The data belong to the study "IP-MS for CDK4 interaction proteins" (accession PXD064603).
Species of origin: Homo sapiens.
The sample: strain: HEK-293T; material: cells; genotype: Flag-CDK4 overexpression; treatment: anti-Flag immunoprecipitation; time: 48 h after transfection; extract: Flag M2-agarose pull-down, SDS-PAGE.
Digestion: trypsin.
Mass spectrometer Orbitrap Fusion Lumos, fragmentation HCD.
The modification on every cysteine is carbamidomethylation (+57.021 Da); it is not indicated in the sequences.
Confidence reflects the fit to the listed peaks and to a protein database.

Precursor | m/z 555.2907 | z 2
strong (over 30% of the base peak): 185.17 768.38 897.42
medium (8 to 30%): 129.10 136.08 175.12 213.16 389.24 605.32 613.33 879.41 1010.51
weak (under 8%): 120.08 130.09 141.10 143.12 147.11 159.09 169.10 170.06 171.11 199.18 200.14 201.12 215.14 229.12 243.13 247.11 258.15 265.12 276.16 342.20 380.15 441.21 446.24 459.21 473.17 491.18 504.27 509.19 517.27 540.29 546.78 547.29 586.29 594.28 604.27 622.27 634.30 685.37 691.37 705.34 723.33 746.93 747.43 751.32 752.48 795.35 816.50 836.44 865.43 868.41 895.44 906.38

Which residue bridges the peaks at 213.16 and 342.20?
The residue matching the gap of 129.04 is glutamate (E), residue mass 129.04.

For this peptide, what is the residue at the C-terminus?
Lysine (K).

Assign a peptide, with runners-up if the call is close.
VIEYTDLEK
Confidence: 0.99
Other candidates: none

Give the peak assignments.
129.10: y(1)-H2O, 130.09: y(1)-NH3, 136.08: imm. Y, 147.11: y(1), 185.17: a(2), 201.12: int DL-CO, 213.16: b(2), 215.14: int IE-CO, 229.12: int DL, 243.13: int IE, 247.11: int YT-H2O, 258.15: y(2)-H2O, 265.12: int YT, 276.16: y(2), 342.20: b(3), 380.15: int YTD, 389.24: y(3), 459.21: int TDLE, 504.27: y(4), 509.19: int EYTD, 546.78: prec-NH3++, 605.32: y(5), 768.38: y(6), 879.41: y(7)-H2O, 897.42: y(7), 1010.51: y(8)

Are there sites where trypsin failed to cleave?
No, none.

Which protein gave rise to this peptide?
ATP-binding cassette sub-family C member 4 (ABCC4, O15439), residues 1013 to 1021.